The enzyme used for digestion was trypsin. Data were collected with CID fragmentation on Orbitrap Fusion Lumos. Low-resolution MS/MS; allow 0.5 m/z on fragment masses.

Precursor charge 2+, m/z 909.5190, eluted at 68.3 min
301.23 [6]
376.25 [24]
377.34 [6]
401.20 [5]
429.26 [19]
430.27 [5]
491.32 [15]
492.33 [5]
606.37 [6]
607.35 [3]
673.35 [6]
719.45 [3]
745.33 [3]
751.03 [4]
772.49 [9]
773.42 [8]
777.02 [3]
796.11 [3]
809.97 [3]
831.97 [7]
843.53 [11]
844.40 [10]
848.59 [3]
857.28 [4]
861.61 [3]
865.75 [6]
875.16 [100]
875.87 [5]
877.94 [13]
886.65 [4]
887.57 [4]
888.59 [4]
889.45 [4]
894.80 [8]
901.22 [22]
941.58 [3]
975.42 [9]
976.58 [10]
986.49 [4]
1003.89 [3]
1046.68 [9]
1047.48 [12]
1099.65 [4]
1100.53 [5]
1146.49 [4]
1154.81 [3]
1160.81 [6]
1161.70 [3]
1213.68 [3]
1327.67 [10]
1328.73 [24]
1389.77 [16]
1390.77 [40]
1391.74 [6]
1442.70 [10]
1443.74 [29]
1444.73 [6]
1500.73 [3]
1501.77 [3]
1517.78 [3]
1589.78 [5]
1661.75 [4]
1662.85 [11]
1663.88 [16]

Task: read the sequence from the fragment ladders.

For the precursor at m/z 909.5190 in charge state 2+, the neutral mass is 1817.023 Da.

Reading the y ions from the C-terminus, with water plus a proton (19.018) as the start:
y1 376.25: +357.23 = K(+229.16)
y2 491.32: +115.07 = D
y3 606.37: +115.05 = D
y4 719.45: +113.08 = L/I
y 975.42: +255.97 = tentatively Q + Q
y 1046.68: +71.26 = A
y 1389.77: +343.09 = an unread stretch
y 1517.78: +128.01 = Q
From the final y ion to the whole peptide (MH+): 300.25 = A with the terminal +229.16

For the b series, read from the N-terminus and start from a proton (1.007):
b1 301.23: +300.22 = A with the terminal +229.16
b2 429.26: +128.03 = Q
b4 673.35: +244.09 = possibly D + E, or F + P, or L/I + M, or M(+15.99) + P
b5 772.49: +99.14 = V
b6 843.53: +71.04 = A
b 1099.65: +256.12 = tentatively Q + Q
b 1327.67: +228.02 = possibly D + L/I, or E + V, or M + P, or N + N
b 1442.70: +115.03 = D
Subtracting water and the last b ion from MH+: 357.32 = K(+229.16)

Result: [TMT6plex]-AQ[244.09 Da]VA[256.12 Da]LDDK[TMT6plex], incomplete where a mass is shown. Each L may be isoleucine.

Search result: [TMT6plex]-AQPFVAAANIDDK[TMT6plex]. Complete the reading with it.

244.09 = PF (calculated 244.121)
256.12 = AAN (calculated 256.117)
Total: 1817.009 Da calculated, 1817.023 Da from the precursor.

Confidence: 99%
What each peak is: 376.25 = y1 | 429.26 = b2 | 1389.77 = y11 | 491.32 = y2 | 843.53 = b6 | 1327.67 = b11 | 1442.70 = b12 | 1046.68 = y8 | 772.49 = b5 | 975.42 = y7 | 377.34 = y1 iso1 | 606.37 = y3 | 301.23 = b1 | 673.35 = b4 | 401.20 = a2 | 492.33 = y2 iso1 | 430.27 = b2 iso1 | 1099.65 = b9 | 719.45 = y4 | 607.35 = y3 iso1 | 1501.77 = y12-NH3 iso1 | 1500.73 = y12-NH3 | 1517.78 = y12